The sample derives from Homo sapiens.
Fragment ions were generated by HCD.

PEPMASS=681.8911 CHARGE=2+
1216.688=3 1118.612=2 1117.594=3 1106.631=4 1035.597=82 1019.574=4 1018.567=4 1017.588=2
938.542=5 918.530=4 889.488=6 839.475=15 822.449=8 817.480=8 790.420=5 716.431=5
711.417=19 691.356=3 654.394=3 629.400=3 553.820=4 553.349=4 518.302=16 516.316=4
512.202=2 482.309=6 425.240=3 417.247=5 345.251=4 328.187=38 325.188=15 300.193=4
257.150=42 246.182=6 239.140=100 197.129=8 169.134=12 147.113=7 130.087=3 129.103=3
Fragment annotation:
147.113 → y1 +K
246.182 → y2 +V
345.251 → y3 +V
482.309 → y4 +H
553.349 → y5 +A
654.394 → y6 +T
711.417 → y7 +G
839.475 → y8 +Q
938.542 → y9 +V
1035.597 → y10 +P
518.302 → y10²⁺
1106.631 → y11 +A
553.820 → y11²⁺
257.150 → b2 +[+42.0106]-TL
328.187 → b3 +A
425.240 → b4 +P
1117.594 → b11
129.103 → y1-H2O
130.087 → y1-NH3
822.449 → y8-NH3
1017.588 → y10-H2O
1018.567 → y10-NH3
239.140 → b2-H2O
300.193 → a3
169.134 → internal-PV-CO
197.129 → internal-PV
325.188 → internal-PVQ
1019.574 → y10-NH3 13C
Match: [+42.0106]-TLAPVQGTAHVVK
Confidence in the match: high
Mods: acetylation on the N-terminus | Formula: C61H103N17O18 | Precursor mass error: +0.7 ppm | Intensity explained: 89% | Source protein: Polyhomeotic-like protein 1 (PHC1, P78364) | Residues: 594-606 | Species: Homo sapiens | Measured neutral mass: 1361.768 Da | Order taken from the database: T1-L2